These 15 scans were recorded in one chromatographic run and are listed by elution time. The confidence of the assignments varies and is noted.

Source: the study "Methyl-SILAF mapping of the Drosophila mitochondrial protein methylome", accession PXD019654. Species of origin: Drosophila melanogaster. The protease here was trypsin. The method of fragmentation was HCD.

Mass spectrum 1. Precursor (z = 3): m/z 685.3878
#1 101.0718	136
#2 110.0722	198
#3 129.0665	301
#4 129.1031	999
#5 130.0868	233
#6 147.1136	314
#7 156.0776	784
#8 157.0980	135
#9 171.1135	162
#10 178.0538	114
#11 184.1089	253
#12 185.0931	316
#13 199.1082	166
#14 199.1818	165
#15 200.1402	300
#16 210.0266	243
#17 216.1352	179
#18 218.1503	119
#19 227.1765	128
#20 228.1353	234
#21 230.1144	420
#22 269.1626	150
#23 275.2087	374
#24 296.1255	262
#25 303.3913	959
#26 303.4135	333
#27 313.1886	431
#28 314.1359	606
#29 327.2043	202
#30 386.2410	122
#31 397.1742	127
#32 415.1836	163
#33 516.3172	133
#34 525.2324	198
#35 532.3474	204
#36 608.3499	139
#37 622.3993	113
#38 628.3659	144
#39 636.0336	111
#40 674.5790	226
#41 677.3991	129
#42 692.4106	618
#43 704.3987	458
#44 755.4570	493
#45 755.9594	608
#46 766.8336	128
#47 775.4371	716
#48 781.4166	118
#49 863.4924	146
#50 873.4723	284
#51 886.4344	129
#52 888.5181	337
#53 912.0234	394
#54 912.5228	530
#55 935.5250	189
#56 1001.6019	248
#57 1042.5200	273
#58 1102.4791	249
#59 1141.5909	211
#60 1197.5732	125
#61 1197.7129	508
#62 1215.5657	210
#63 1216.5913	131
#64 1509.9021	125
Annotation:
y1+ +K 147.1136
y2+ +K 275.2087
y4+ +KE 532.3474
y6+ +GD 704.3987
y7+ +A 775.4371
y8+ +L 888.5181
y9+ +L 1001.6019
y11+ +PV 1197.7129
y14+ +PSK 1509.9021
y14++ 755.4570
y16++ +TD 863.4924
y17++ +P 912.0234
y17+++ 608.3499
b2+ +GA 129.0665
b3+ +T 230.1144
y1-H2O+ 129.1031
y1-NH3+ 130.0868
y3-H2O+ 386.2410
b6-H2O+ 525.2324
a2+ 101.0718
int PTD-H2O 296.1255
int PSK 313.1886
int PTD 314.1359
int TPTD 415.1836
int PSKPVL 622.3993
y14++ isotope 755.9594
y17++ isotope 912.5228
Ranking:
1. GATPTDPSKPVLLAGDKEKK picked at isotope +2, very strong, 99%
Share of listed intensity explained: 52%; Backbone bonds with an ion: 12 of 19; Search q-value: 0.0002

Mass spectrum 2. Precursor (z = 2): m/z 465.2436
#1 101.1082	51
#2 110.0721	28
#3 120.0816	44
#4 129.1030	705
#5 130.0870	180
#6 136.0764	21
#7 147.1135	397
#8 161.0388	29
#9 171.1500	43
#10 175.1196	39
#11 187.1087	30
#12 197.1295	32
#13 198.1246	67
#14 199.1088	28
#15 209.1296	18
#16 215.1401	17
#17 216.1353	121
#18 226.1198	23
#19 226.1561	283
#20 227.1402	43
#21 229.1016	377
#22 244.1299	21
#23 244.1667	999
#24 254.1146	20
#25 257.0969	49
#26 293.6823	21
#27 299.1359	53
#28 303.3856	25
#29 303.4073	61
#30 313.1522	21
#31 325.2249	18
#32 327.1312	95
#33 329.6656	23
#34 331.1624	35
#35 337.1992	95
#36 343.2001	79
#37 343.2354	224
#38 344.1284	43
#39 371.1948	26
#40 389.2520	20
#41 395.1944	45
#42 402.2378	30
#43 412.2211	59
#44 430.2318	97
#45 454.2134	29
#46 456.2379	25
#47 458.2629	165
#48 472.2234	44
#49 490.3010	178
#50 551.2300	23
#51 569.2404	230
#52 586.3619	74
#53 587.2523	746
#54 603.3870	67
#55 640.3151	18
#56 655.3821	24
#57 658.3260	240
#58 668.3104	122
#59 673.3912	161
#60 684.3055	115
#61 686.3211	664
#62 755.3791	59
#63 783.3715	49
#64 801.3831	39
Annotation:
y1+ +K 147.1135
y2+ +P 244.1667
y3+ +V 343.2354
y4+ +D 458.2629
y5+ +K 586.3619
y5++ 293.6823
y6+ +S 673.3912
y6++ 337.1992
b2+ +C[Pyro-carbamidomethyl]L 257.0969
b3+ +S 344.1284
b4+ +K 472.2234
b5+ +D 587.2523
b6+ +V 686.3211
b7+ +P 783.3715
y1-H2O+ 129.1030
y1-NH3+ 130.0870
y2-H2O+ 226.1561
y2-NH3+ 227.1402
y3-H2O+ 325.2249
y6-H2O+ 655.3821
b4-H2O+ 454.2134
b5-H2O+ 569.2404
b6-H2O+ 668.3104
a2+ 229.1016
a6+ 658.3260
a7+ 755.3791
p-H2O++ 456.2379
int VP 197.1295
int SK-H2O 198.1246
int SK 216.1353
int KD 244.1299
int SKD-H2O 313.1522
int SKD 331.1624
int KDV 343.2001
int SKDV 430.2318
imm. K 101.1082
Ranking:
1. C[Pyro-carbamidomethyl]LSKDVPK, moderate, 75%

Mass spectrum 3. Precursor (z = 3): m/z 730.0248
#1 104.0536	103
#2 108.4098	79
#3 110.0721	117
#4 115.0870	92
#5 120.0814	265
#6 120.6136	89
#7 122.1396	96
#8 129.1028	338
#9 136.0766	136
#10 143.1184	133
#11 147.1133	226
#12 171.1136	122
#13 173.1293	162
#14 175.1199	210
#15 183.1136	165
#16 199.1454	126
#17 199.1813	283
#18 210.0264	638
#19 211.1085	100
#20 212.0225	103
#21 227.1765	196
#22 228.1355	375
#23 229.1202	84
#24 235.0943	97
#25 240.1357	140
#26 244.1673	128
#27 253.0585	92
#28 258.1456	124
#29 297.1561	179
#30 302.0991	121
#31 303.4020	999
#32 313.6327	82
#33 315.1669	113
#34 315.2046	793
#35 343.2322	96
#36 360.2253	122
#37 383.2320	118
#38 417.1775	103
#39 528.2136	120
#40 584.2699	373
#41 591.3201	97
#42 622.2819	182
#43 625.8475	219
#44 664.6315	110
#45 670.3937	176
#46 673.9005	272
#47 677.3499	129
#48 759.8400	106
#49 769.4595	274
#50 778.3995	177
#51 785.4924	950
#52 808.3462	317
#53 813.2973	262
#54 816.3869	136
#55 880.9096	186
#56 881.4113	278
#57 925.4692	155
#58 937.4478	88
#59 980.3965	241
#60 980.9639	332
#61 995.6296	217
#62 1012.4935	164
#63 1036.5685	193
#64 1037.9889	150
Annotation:
y1+ +R 175.1199
y6+ 622.2819
y8+ +GE 808.3462
y10+ +GN[Deamidated] 980.3965
y15++ 759.8400
y16++ +L 816.3869
y17++ +E 880.9096
y18++ +I 937.4478
y19++ +S 980.9639
y20++ +N 1037.9889
b2+ +IN 228.1355
b3+ +S 315.1669
b2-NH3+ 211.1085
b3-H2O+ 297.1561
int N[Deamidated]GE 302.0991
y17++ isotope 881.4113
Ranking:
1. INSIELARPVDGN[Deamidated]GEGESSSR, strong, 95%
Share of listed intensity explained: 23%; Backbone bonds with an ion: 10 of 20; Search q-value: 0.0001

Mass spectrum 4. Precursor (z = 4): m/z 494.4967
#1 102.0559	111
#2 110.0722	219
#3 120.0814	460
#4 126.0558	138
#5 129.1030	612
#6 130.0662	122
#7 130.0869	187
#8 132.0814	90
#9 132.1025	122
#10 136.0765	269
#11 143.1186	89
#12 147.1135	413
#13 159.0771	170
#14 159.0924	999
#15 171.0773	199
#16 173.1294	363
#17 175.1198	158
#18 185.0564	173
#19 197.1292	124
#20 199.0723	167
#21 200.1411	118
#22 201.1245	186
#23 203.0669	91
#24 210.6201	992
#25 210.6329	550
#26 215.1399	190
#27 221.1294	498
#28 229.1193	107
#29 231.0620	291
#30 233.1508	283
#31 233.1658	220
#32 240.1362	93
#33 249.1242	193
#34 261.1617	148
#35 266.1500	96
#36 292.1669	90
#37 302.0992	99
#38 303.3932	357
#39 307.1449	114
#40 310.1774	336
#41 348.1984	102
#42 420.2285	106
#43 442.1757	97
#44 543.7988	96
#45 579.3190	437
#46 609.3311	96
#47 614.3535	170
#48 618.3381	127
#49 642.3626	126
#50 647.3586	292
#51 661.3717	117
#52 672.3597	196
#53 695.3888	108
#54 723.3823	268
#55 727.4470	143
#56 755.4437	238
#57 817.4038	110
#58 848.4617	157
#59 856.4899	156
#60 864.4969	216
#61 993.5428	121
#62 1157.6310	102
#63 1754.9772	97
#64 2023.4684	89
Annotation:
y1+ +K 147.1135
y2+ +Y 310.1774
y6+ 817.4038
y8++ +IR 543.7988
y9+ +A 1157.6310
y9++ 579.3190
y10++ +W 672.3597
y1-H2O+ 129.1030
y1-NH3+ 130.0869
y2-H2O+ 292.1669
b2-H2O+ 199.0723
a1+ 102.0559
int DDA 302.0992
imm. H 110.0722
imm. Y 136.0765
imm. W 159.0924
Ranking:
1. ESLDDAWAIRPC[Carbamidomethyl]HLYK picked at isotope +1, strong, 90%
Share of listed intensity explained: 32%; Backbone bonds with an ion: 6 of 15; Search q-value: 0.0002

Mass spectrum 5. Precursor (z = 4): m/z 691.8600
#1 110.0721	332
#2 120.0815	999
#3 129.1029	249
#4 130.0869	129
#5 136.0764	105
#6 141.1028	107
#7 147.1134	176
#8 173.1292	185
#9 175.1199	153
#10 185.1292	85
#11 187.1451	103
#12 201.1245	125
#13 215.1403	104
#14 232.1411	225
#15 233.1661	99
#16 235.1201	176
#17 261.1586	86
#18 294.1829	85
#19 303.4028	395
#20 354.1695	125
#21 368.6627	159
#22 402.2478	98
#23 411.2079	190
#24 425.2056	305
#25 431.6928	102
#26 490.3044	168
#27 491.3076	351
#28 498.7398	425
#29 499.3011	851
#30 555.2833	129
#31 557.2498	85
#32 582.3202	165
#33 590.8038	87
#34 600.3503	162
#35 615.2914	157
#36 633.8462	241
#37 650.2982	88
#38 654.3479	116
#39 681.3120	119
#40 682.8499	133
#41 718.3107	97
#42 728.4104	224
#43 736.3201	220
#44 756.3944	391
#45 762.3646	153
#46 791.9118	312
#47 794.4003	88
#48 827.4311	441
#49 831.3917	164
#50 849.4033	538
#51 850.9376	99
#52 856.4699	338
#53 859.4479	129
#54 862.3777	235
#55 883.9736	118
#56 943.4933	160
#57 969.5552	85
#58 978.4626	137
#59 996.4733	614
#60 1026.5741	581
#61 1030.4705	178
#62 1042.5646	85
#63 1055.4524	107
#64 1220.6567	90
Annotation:
y1+ +R 175.1199
y2+ +G 232.1411
y4+ +AV 402.2478
y5+ +P 499.3011
y6+ +T 600.3503
y7+ +Q 728.4104
y8+ +Q 856.4699
y9+ +I 969.5552
y10+ +G 1026.5741
y11++ +H 582.3202
y12+ +G 1220.6567
y13++ +S 654.3479
y15++ +GF 756.3944
y16++ +A 791.9118
y17++ +A 827.4311
y18++ +I 883.9736
b2+ +HP 235.1201
b6+ 736.3201
b6++ 368.6627
b7+ +L 849.4033
b7++ 425.2056
b8+ +F 996.4733
b8++ 498.7398
b9++ +I 555.2833
b10++ +A 590.8038
b3-H2O+ 354.1695
b6-H2O+ 718.3107
b7-H2O+ 831.3917
b8-H2O+ 978.4626
int IA 185.1292
int LF-CO 233.1661
int LF 261.1586
imm. H 110.0721
imm. F 120.0815
imm. Y 136.0764
Ranking:
1. HPHYSNLFIAAGFSGHGIQQTPAVGR picked at isotope +2, very strong, 99%
Share of listed intensity explained: 67%; Backbone bonds with an ion: 19 of 25; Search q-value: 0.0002

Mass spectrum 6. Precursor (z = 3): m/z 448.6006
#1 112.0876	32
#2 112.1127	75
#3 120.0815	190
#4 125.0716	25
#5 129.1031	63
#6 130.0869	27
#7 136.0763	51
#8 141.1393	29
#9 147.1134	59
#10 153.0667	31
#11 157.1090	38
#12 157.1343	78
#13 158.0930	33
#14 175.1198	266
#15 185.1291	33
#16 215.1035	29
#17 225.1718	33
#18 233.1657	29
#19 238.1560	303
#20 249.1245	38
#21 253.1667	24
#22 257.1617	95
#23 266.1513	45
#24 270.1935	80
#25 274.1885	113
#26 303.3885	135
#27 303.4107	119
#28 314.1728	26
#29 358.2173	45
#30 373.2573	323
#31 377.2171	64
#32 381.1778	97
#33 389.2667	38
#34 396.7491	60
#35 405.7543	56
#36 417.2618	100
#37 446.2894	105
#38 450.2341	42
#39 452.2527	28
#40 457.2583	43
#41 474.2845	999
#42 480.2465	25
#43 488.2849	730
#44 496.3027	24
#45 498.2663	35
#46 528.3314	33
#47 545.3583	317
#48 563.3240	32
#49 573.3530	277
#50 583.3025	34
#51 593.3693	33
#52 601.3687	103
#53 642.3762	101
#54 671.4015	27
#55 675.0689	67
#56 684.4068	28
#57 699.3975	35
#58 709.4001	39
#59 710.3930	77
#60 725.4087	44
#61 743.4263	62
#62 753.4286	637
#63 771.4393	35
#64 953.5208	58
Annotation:
y1+ +R 175.1198
y2+ +V 274.1885
y3+ +V 373.2573
y4+ +D 488.2849
y5+ +L 601.3687
y6+ +T[Dehydrated] 684.4068
y7+ +S 771.4393
b2+ +RL 270.1935
b3+ +F 417.2618
b4+ +G 474.2845
b5+ +V 573.3530
b7+ +ST[Dehydrated] 743.4263
y1-H2O+ 157.1090
y1-NH3+ 158.0930
y2-NH3+ 257.1617
y7-H2O+ 753.4286
y7-H2O++ 377.2171
b2-NH3+ 253.1667
b4-NH3+ 457.2583
b6-H2O+ 642.3762
b7-H2O+ 725.4087
b9-H2O+ 953.5208
a3+ 389.2667
a4+ 446.2894
a5+ 545.3583
int DV 215.1035
int DVV 314.1728
imm. R-NH3 112.0876
imm. F 120.0815
Ranking:
1. RLFGVST[Dehydrated]LDVVR, moderate, 65%
2. RLFGVS[Dehydrated]TLDVVR, very weak, 25%
The site of the modification is ambiguous.

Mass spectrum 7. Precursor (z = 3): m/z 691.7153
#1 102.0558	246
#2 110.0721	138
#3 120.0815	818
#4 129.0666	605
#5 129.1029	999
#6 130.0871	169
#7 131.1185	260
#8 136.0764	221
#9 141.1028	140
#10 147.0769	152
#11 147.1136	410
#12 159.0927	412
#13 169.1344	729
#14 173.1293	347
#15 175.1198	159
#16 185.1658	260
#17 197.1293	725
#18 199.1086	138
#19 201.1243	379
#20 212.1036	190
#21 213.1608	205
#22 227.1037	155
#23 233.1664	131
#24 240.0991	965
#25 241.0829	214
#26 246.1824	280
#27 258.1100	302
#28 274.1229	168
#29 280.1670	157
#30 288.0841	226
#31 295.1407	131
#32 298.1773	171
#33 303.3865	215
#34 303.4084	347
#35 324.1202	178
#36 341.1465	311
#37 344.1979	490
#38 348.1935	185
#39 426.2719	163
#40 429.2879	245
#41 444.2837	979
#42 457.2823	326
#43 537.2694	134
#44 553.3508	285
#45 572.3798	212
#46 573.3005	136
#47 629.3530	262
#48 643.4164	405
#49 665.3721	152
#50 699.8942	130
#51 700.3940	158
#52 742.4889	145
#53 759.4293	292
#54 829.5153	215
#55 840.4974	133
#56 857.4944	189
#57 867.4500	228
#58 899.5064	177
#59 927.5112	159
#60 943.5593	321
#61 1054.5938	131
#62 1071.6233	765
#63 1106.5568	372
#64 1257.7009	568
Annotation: -
Ranking: unknown

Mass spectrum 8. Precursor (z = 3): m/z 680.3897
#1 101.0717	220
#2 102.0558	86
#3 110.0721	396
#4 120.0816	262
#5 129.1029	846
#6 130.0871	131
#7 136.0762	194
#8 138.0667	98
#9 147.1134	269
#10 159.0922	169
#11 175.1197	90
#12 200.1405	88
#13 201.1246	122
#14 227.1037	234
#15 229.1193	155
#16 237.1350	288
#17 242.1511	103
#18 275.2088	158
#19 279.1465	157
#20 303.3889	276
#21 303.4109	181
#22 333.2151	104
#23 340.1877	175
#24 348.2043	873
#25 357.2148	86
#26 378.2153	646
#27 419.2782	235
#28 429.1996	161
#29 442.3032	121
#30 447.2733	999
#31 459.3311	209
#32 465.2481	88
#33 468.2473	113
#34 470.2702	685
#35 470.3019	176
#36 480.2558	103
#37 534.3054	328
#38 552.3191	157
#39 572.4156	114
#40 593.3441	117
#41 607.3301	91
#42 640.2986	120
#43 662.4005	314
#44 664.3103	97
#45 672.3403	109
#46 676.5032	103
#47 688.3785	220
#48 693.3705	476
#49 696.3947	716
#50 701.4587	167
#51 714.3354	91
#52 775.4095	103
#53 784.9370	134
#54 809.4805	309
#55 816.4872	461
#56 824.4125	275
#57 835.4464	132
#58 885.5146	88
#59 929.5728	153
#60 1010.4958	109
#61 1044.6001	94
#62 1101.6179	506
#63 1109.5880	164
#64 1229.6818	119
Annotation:
y1+ +K 147.1134
y2+ +K 275.2088
y4+ +AI 459.3311
y5+ +I 572.4156
y6+ +E 701.4587
y7+ +D 816.4872
y8+ +I 929.5728
y9+ +D 1044.6001
y10+ +G 1101.6179
y11+ +Q 1229.6818
y14++ +PEL 784.9370
b3+ +KID 357.2148
b4+ +L 470.3019
b6+ +PE 696.3947
b7+ +L 809.4805
b10+ +QGD 1109.5880
y1-H2O+ 129.1029
y1-NH3+ 130.0871
y4-NH3+ 442.3032
b3-NH3+ 340.1877
int DEIA 429.1996
int PELQ 468.2473
int PELQGD 640.2986
imm. Q 101.0717
imm. E 102.0558
Ranking:
1. KIDLPELQGDIDEIAIKK picked at isotope +1, very strong, 99%
Share of listed intensity explained: 38%; Backbone bonds with an ion: 13 of 17; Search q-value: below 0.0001

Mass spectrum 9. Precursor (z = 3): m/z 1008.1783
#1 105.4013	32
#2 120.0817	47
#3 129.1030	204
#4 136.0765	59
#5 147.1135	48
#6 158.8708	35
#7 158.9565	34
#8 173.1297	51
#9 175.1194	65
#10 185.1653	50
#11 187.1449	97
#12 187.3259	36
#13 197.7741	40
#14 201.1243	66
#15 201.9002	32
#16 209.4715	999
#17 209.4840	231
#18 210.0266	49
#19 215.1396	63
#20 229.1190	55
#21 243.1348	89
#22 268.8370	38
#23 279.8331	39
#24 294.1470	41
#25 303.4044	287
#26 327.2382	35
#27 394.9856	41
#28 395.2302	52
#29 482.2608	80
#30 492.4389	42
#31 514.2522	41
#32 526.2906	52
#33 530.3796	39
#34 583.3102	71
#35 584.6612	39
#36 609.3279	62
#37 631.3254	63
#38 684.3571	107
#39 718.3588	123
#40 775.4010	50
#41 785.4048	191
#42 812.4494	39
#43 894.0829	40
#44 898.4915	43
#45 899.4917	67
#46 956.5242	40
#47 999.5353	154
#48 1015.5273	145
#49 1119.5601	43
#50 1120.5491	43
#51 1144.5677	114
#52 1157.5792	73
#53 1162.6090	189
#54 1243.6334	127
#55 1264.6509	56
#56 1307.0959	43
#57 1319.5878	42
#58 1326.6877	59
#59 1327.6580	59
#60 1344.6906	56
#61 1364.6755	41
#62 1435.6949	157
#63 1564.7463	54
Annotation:
y1+ +K 147.1135
y3+ +TF 395.2302
y4+ +S 482.2608
y5+ +T 583.3102
y6+ +T 684.3571
y7+ +T 785.4048
y8+ +L 898.4915
y9+ +T 999.5353
y10+ +Y 1162.6090
y13+ +GDT 1435.6949
y14+ +E 1564.7463
b6+ 631.3254
b7+ +S 718.3588
b10+ +PTV 1015.5273
b11+ +E 1144.5677
b12+ +V 1243.6334
b13+ +T 1344.6906
b26++ 1364.6755
y1-H2O+ 129.1030
b13-H2O+ 1326.6877
b13-NH3+ 1327.6580
int PTVEV 526.2906
imm. F 120.0817
imm. Y 136.0765
y8+ isotope 899.4917
Ranking:
1. KMGNSLSPTVEVTLEGDTYTLTTTSTFK picked at isotope +1, very strong, 99%
Share of listed intensity explained: 42%; Backbone bonds with an ion: 18 of 27; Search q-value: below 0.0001

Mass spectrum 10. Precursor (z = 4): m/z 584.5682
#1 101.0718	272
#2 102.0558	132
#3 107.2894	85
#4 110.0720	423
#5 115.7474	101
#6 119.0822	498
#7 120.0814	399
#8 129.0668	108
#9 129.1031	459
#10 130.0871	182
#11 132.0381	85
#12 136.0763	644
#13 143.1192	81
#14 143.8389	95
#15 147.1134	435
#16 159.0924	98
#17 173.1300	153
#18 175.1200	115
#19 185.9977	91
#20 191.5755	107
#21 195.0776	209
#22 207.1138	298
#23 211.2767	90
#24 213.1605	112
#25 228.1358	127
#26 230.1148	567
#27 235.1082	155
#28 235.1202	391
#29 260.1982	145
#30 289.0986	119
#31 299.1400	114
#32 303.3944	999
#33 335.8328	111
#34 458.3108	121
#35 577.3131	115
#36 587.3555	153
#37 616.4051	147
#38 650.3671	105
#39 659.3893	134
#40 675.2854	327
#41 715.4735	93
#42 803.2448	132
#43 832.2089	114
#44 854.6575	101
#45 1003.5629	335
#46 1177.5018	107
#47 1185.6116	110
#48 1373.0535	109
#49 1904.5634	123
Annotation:
y1+ +K 147.1134
y2+ +L 260.1982
y5+ +DKL 616.4051
y6+ +V 715.4735
y8+ +C[Carbamidomethyl]Q 1003.5629
b2+ +TQ 230.1148
b5+ +LPH 577.3131
y1-H2O+ 129.1031
y1-NH3+ 130.0871
imm. Q 101.0718
imm. H 110.0720
imm. Y 136.0763
Ranking:
1. TQLPHYYVTVQC[Carbamidomethyl]QVDKLLK picked at isotope +2, strong, 90%
Share of listed intensity explained: 37%; Backbone bonds with an ion: 7 of 18; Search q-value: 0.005

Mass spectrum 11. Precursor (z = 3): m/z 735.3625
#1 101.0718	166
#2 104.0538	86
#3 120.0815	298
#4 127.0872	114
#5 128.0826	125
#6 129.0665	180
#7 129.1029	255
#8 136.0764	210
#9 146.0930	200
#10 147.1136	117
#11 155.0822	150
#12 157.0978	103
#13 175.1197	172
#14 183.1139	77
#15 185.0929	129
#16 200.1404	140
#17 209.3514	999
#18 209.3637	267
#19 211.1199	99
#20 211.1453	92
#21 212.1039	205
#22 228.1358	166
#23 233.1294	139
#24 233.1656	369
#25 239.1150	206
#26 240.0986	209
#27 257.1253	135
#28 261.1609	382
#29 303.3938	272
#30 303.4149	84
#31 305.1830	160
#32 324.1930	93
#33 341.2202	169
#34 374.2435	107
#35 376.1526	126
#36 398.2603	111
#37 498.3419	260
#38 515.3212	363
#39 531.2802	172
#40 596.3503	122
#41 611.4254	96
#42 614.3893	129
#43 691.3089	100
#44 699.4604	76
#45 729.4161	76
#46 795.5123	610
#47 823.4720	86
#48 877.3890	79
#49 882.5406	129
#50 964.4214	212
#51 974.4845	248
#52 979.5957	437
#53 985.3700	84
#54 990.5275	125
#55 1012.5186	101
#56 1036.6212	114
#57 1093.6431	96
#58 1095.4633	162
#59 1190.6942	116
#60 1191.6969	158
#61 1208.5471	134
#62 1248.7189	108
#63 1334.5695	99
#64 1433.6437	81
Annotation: -
Ranking: no reliable match

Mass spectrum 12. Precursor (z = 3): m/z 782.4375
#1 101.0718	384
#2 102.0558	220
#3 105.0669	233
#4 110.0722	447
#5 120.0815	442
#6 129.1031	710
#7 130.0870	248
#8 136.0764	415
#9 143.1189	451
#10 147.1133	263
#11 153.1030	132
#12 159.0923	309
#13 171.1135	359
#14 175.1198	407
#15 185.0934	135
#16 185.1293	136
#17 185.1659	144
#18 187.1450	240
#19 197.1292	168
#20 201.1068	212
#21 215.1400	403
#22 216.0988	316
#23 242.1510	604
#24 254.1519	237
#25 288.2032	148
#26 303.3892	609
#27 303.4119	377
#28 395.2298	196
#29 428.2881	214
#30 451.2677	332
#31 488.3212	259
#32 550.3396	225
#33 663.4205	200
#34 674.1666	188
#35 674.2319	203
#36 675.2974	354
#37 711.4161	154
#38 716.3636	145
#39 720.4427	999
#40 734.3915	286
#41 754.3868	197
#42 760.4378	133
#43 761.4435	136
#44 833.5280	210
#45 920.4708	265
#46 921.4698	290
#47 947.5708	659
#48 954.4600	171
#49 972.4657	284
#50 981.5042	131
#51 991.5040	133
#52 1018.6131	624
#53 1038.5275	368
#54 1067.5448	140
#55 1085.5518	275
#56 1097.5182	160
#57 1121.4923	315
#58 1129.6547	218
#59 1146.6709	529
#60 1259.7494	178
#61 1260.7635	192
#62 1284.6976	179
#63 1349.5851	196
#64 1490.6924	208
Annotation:
y1+ +R 175.1198
y2+ +L 288.2032
y3+ +Y 451.2677
y4+ +V 550.3396
y5+ +L 663.4205
y6+ +G 720.4427
y7+ +L 833.5280
y8+ +N 947.5708
y9+ +A 1018.6131
y10+ +Q 1146.6709
y11+ +L 1259.7494
b9+ 972.4657
b10+ +I 1085.5518
b9-H2O+ 954.4600
b10-H2O+ 1067.5448
a1+ 102.0558
a2+ 215.1400
imm. Q 101.0718
imm. Y 136.0764
y11+ isotope 1260.7635
Ranking:
1. ELKDATQEGILQANLGLVYLR picked at isotope +1, very strong, 99%
Share of listed intensity explained: 37%; Backbone bonds with an ion: 12 of 20; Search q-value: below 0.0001

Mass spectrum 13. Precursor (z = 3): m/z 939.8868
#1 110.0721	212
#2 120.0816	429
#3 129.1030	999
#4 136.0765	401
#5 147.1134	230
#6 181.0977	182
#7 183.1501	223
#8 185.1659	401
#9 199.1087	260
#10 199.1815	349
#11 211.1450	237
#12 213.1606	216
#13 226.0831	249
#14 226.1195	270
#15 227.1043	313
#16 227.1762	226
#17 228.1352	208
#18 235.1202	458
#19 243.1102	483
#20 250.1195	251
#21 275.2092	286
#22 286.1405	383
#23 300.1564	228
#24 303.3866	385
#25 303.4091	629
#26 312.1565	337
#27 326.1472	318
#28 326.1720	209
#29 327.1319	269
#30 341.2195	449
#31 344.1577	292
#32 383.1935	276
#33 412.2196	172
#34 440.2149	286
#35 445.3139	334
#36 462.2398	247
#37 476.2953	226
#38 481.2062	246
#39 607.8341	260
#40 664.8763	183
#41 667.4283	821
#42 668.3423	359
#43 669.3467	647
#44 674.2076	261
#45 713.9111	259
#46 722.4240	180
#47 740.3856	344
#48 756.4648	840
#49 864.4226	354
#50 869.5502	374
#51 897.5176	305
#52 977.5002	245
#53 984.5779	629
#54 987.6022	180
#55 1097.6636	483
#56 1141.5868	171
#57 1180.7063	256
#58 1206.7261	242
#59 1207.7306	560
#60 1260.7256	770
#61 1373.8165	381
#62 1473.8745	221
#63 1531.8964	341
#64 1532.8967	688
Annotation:
y1+ +K 147.1134
y2+ +K 275.2092
y4+ +AV 445.3139
y7+ +PVD 756.4648
y8+ +L 869.5502
y9+ +D 984.5779
y10+ +L 1097.6636
y11+ +Y 1260.7256
y12+ +I 1373.8165
y21++ 1180.7063
b2+ +QN 243.1102
b3+ +T 344.1577
b13++ 722.4240
y1-H2O+ 129.1030
b2-NH3+ 226.0831
b3-H2O+ 326.1472
b3-NH3+ 327.1319
b4-NH3+ 440.2149
b11-NH3++ 607.8341
b13-NH3++ 713.9111
int VDA 286.1405
int IGE 300.1564
int PVD 312.1565
int DLP 326.1720
int PVDA 383.1935
imm. H 110.0721
imm. Y 136.0765
Ranking:
1. QNTIGELLKPHLVIYLDLPVDAVKK picked at isotope +1, very strong, 99%
Share of listed intensity explained: 45%; Backbone bonds with an ion: 12 of 24; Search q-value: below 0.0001

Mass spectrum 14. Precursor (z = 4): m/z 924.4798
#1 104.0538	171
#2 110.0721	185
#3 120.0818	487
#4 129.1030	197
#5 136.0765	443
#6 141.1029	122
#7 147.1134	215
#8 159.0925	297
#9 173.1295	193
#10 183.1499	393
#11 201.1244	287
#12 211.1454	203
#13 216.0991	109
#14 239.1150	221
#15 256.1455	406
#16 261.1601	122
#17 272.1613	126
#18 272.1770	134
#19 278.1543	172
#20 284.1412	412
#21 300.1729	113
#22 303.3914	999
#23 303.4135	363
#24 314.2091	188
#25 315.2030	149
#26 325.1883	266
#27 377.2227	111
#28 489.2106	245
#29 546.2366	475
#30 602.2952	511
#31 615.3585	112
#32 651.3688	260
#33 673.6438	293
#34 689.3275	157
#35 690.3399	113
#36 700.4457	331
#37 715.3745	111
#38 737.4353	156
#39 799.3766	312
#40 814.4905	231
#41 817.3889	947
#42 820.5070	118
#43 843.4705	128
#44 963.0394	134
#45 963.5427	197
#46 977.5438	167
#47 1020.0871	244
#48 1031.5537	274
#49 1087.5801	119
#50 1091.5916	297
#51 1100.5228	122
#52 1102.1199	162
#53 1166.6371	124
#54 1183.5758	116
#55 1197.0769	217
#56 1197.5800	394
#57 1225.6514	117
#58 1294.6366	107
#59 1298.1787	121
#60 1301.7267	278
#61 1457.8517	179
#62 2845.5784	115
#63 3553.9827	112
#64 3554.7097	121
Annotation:
y1+ +K 147.1134
y2+ +M 278.1543
y3+ +V 377.2227
y6+ +PLL 700.4457
y7+ +N 814.4905
y8+ +Y 977.5438
y9+ +N 1091.5916
y11+ +PL 1301.7267
y11++ 651.3688
y17++ 963.0394
y20++ +MYL 1166.6371
b2+ +HT 239.1150
b4+ +SY 489.2106
b5+ +I 602.2952
b6+ +S 689.3275
b7+ +Q 817.3889
b9+ +PW 1100.5228
b20++ 1197.0769
y1-H2O+ 129.1030
b7-H2O+ 799.3766
int IS-CO 173.1295
int PL-CO 183.1499
int IS 201.1244
int PL 211.1454
int SQ 216.0991
int PW-CO 256.1455
int PW 284.1412
int PLN 325.1883
int PWFD 546.2366
imm. M 104.0538
imm. H 110.0721
imm. F 120.0818
imm. Y 136.0765
imm. W 159.0925
y17++ isotope 963.5427
b20++ isotope 1197.5800
Ranking:
1. HTSYISQPWFDMYLADRAPLPLNYNPLLVMK picked at isotope +1, very strong, 99%
Share of listed intensity explained: 66%; Backbone bonds with an ion: 16 of 30; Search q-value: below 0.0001

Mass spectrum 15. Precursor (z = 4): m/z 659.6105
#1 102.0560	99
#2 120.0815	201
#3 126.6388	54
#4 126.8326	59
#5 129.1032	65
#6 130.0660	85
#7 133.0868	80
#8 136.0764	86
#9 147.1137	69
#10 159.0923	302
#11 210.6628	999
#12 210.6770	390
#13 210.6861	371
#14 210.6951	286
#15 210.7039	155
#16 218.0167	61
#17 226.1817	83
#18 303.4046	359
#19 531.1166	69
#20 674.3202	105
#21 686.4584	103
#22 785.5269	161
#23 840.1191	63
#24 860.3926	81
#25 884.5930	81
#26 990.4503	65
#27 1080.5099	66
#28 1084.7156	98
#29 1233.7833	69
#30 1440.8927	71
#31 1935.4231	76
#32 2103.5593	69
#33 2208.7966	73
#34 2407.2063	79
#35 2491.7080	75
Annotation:
y1+ +K 147.1137
y6+ 686.4584
y7+ +V 785.5269
y8+ +V 884.5930
y10+ +SL 1084.7156
b6+ 674.3202
b7+ +W 860.3926
y1-H2O+ 129.1032
imm. E 102.0560
imm. F 120.0815
imm. W 159.0923
Ranking:
1. KEDVAMWEVNEAFSLVVLANIKK picked at isotope +2, strong, 90%
Share of listed intensity explained: 26%; Backbone bonds with an ion: 7 of 22; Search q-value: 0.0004